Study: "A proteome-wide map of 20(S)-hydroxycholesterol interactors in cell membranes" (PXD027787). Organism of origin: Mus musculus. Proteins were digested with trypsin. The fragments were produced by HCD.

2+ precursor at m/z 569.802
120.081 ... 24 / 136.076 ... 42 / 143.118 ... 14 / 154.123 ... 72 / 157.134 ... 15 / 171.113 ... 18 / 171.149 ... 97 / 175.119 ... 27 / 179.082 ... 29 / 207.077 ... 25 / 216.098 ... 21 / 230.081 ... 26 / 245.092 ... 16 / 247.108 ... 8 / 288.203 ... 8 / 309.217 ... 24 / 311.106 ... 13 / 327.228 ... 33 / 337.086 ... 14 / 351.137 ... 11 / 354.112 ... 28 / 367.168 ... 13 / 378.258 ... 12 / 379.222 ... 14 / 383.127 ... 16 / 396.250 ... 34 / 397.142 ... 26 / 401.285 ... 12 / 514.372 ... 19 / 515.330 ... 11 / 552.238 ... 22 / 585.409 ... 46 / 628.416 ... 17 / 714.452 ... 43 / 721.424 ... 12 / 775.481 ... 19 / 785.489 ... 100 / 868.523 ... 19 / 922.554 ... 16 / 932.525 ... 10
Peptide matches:
* [+43.0058]-YM[+15.9949]AEALLLR	very likely, 85%
PTMs: carbamylation on the N-terminus and oxidation on M2
Molecular formula: C50H83N13O15S
Calculated mass: 1137.5852 Da
Bond coverage: 8 of 8
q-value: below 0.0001
Residues whose order the peaks leave open: none
Assignments: 136.076 -> imm(Y); 175.119 -> y1; 179.082 -> a1; 207.077 -> b1; 288.203 -> y2; 354.112 -> b2; 401.285 -> y3; 514.372 -> y4; 585.409 -> y5; 714.452 -> y6; 785.489 -> y7; 868.523 -> y8-CH4SO; 932.525 -> y8